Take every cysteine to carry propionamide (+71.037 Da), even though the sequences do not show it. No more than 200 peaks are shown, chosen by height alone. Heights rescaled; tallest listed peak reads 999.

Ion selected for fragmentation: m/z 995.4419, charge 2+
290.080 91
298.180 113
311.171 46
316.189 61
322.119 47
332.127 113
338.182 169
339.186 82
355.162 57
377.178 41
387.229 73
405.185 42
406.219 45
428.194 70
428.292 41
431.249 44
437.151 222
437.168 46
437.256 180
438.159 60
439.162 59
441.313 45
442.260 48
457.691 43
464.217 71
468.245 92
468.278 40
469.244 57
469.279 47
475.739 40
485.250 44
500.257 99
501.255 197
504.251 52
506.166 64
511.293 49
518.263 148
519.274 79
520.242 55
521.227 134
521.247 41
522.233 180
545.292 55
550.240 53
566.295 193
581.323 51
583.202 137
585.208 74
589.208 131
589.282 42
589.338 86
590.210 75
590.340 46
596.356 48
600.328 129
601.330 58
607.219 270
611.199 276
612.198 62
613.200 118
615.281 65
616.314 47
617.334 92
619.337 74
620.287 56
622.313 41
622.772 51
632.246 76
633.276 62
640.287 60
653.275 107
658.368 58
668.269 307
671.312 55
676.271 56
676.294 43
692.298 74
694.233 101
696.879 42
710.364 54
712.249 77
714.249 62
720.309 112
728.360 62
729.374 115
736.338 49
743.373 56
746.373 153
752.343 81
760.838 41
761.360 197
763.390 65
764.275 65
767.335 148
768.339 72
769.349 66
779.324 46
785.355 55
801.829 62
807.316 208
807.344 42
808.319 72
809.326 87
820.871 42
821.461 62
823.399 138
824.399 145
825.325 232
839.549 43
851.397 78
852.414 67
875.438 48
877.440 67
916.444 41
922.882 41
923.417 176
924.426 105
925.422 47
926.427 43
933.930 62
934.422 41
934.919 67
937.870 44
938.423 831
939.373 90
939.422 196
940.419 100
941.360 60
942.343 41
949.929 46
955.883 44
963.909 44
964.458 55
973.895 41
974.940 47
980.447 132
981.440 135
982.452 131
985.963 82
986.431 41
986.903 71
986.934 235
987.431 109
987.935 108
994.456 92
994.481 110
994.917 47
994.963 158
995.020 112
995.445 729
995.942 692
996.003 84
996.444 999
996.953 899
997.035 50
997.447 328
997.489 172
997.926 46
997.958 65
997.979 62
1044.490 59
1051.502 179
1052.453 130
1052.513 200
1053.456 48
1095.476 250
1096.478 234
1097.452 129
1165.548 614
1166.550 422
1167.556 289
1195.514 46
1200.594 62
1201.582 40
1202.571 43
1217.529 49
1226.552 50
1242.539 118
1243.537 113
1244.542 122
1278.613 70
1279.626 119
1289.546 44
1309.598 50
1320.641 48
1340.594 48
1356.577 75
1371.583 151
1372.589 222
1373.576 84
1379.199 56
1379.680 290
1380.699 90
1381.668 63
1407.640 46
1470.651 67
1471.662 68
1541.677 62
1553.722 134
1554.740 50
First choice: DCFCTINLDQEEVYR
Confidence in the match: 0.99
Modified residues: only the fixed ones
Calculated monoisotopic mass: 1988.8608 Da
Intensity explained: 29%
Bond coverage: 11 of 14
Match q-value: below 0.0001
Protein match: Ras GTPase-activating protein 2 (RASA2, Q15283)
Observed mass: 1988.869 Da
Identified fragments:
m/z 290.080: b2
m/z 338.182: y2
m/z 339.186: y2 iso1
m/z 437.151: b3
m/z 437.256: y3
m/z 521.227: int. EEVY
m/z 566.295: y4
m/z 583.202: a4
m/z 611.199: b4
m/z 612.198: b4 iso1
m/z 694.233: b5-H2O
m/z 712.249: b5
m/z 807.316: b6-H2O
m/z 808.319: b6-H2O iso1
m/z 823.399: y6
m/z 824.399: y6 iso1
m/z 825.325: b6
m/z 938.423: y7
m/z 939.373: b7
m/z 939.422: y7 iso1
m/z 940.419: y7 iso2
m/z 986.431: prec-H2O++
m/z 986.934: prec-NH3++
m/z 987.431: prec-NH3++ iso1
m/z 987.935: prec-NH3++ iso2
m/z 1051.502: y8
m/z 1052.453: b8
m/z 1052.513: y8 iso1
m/z 1053.456: b8 iso1
m/z 1165.548: y9
m/z 1166.550: y9 iso1
m/z 1167.556: y9 iso2
m/z 1278.613: y10
m/z 1379.680: y11
m/z 1553.722: y12

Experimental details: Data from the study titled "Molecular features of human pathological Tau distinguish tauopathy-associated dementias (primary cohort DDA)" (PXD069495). The biological material was derived from Homo sapiens. The sample: material: cerebral cortex; clinical group: chronic traumatic encephalopathy; extract: sarkosyl-insoluble fraction. The proteins were cleaved with trypsin. Tandem mass spectra were obtained on timsTOF Pro.